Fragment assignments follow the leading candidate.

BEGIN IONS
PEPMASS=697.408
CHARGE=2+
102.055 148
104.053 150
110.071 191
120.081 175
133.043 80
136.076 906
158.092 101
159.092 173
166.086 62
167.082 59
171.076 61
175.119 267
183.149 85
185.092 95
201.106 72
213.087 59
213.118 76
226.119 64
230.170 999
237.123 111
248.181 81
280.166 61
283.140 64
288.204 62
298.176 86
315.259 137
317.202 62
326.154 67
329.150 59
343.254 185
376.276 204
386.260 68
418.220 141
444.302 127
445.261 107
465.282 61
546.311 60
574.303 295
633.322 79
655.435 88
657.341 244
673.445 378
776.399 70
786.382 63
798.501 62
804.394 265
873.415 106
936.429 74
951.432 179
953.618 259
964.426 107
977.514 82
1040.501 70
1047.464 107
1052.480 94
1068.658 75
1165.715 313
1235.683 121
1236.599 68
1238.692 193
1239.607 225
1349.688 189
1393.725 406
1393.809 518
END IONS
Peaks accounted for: y1 376.276 | y4 673.445 | y8 1068.658 | y9 1165.715 | b3 326.154 | y4-H2O 655.435 | a2 201.106 | parent 1393.809 | immonium M 104.053 | tag ion 230.170
Peptide call: MPPPANLPSLK(tmt) (confidence 0.65)

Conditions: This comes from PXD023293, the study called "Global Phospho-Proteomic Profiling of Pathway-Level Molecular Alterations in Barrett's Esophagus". The sample comes from Homo sapiens. Sample conditions: material: esophageal biopsy; multiplexed: Barrett's esophagus, paired adjacent normal and non-Barrett's control biopsies. Digested with trypsin. Measurements were performed with Q Exactive HF-X as the instrument. Fragment peaks have been charge-reduced to 1+ wherever their charge could be determined.